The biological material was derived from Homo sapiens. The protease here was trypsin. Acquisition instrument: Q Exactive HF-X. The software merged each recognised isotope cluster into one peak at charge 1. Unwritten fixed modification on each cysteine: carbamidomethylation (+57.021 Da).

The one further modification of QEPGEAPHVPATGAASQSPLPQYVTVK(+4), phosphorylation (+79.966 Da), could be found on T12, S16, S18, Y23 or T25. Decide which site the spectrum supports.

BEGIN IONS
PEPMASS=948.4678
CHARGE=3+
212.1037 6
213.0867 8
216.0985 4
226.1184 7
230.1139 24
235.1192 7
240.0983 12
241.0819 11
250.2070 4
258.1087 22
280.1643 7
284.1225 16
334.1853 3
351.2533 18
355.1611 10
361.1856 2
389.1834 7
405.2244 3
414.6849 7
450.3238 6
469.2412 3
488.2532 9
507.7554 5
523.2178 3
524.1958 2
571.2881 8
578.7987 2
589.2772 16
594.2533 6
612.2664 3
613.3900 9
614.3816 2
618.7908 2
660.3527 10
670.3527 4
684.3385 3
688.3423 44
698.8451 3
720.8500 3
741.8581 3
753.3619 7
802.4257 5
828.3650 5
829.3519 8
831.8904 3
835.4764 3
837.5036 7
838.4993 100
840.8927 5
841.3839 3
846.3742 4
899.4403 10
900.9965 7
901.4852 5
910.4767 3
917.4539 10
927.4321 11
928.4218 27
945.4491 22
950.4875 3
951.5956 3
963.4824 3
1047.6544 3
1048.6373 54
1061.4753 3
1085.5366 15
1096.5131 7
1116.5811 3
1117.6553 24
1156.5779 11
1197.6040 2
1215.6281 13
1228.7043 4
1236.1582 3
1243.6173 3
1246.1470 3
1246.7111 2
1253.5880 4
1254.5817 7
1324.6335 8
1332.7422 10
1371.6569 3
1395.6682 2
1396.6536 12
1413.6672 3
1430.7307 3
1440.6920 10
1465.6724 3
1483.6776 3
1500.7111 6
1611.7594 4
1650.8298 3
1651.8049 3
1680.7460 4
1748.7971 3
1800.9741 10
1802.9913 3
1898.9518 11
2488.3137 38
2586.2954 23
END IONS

The modification is placed on S18, which gives QEPGEAPHVPATGAASQS(ph)PLPQYVTVK(+4). The observation of y10 at 1215.6281 and b16 at 1500.7111 is consistent with S18 and inconsistent with S16. y5 at 613.3900, y7 at 838.4993 and y9 at 1048.6373: consistent with S18, not with Y23. Putting the modification on S18 matches y10 at 1215.6281, b15 at 1413.6672 and b16 at 1500.7111; putting it on T12 does not.

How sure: 99%
Labelled peaks: 250.2070 is y2 +VK(+4), 351.2533 is y3 +T, 450.3238 is y4 +V, 613.3900 is y5 +Y, 838.4993 is y7 +PQ, 951.5956 is y8 +L, 1048.6373 is y9 +P, 1215.6281 is y10 +S(ph), 1430.7307 is y12 +SQ, 1898.9518 is y18, 1116.5811 is y21++ +PHV, 2586.2954 is y25, 258.1087 is b2 +QE, 355.1611 is b3 +P, 612.2664 is b6 +GEA, 846.3742 is b8 +PH, 945.4491 is b9 +V, 1413.6672 is b15, 1500.7111 is b16 +S, 1117.6553 is y10-H3PO4, 1197.6040 is y10-H2O, 1332.7422 is y12-H3PO4, 1800.9741 is y18-H3PO4, 900.9965 is y18-H3PO4++, 2488.3137 is y25-H3PO4, 240.0983 is b2-H2O, 241.0819 is b2-NH3, 523.2178 is b5-H2O, 524.1958 is b5-NH3, 594.2533 is b6-H2O, 828.3650 is b8-H2O, 829.3519 is b8-NH3, 414.6849 is b8-H2O++, 927.4321 is b9-H2O, 928.4218 is b9-NH3, 1096.5131 is b11-NH3, 1253.5880 is b13-H2O, 1254.5817 is b13-NH3, 1324.6335 is b14-H2O, 1395.6682 is b15-H2O, 1396.6536 is b15-NH3, 1483.6776 is b16-NH3, 741.8581 is b16-H2O++, 1611.7594 is b17-NH3, 230.1139 is a2, 917.4539 is a9, 216.0985 is internal-SQ, 226.1184 is internal-PQ, 235.1192 is internal-PH, 284.1225 is internal-EPG, 334.1853 is internal-PHV, 389.1834 is internal-PQY, 405.2244 is internal-APHV, 469.2412 is internal-PATGAA, 488.2532 is internal-PQYV, 589.2772 is internal-PGEAPH